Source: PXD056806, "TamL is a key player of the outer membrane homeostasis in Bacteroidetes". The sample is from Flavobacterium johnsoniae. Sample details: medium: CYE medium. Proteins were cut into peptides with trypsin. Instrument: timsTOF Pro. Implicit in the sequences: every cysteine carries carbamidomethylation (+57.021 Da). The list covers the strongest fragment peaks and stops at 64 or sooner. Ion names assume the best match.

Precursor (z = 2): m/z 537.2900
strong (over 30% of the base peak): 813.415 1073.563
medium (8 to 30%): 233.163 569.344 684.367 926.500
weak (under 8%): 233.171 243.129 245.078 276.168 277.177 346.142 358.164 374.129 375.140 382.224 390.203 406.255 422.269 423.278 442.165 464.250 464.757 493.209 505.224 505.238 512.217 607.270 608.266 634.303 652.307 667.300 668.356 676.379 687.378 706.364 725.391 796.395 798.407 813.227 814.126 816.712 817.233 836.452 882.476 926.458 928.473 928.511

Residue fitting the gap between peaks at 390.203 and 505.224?
Gap of 115.021 observed, consistent with residue mass 115.027 for aspartate (D).

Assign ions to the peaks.
- y(6), 813.415
- precursor, 1073.563
- y(5), 684.367
- y(4), 569.344
- y(7), 926.500
- a(2), 233.163
- b(5), 652.307
- int ED, 245.078
- b(4), 505.224
- y(3), 422.269
- y(6)-NH3, 796.395
- b(3), 390.203

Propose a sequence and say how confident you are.
FLEDFFKK
Confidence: 0.98